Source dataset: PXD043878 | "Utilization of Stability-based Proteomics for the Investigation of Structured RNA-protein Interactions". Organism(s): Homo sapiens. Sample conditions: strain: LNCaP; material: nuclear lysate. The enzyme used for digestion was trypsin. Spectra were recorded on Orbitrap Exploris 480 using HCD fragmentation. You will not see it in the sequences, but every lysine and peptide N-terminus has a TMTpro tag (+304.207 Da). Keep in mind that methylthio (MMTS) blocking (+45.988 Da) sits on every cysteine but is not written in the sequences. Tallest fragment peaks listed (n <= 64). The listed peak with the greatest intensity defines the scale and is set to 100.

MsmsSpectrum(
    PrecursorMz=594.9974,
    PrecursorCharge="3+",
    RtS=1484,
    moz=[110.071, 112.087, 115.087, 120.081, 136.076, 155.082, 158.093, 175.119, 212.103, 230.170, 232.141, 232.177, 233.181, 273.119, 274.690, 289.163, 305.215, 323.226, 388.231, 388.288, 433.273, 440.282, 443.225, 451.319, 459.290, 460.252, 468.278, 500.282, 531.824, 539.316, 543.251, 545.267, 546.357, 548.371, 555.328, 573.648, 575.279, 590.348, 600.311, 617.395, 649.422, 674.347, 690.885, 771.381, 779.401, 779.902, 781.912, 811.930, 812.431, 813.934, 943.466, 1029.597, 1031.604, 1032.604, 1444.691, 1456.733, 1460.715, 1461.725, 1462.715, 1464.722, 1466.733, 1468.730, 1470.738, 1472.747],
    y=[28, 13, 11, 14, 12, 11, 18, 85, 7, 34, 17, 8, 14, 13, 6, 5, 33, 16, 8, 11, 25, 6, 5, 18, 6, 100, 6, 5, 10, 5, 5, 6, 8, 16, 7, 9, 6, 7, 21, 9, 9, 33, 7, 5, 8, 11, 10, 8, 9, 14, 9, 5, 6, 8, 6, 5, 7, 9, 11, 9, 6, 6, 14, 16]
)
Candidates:
- QEKDVDGLDR [0.99]
Modifications: only the fixed ones
Chemical formula: C63[13C]14H129N17[15N]4O26
Precursor mass error: -3.6 ppm
Backbone bonds with an ion: 6 of 9
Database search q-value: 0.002
Protein: Catenin alpha-1 (CTNNA1, P35221)
Residues: 531-540
Organism: Homo sapiens
Observed mass: 1781.970 Da
Order not shown by the fragments: E2-D4, L8-D9
Ion assignments:
mz,ion
175.119,y1
460.252,y4
575.279,y5
674.347,y6
433.273,b1
555.328,b4^2+
690.885,b7^2+
158.093,y1-NH3
273.119,y2-NH3
443.225,y4-NH3
112.087,immonium R-NH3
305.215,cleaved tag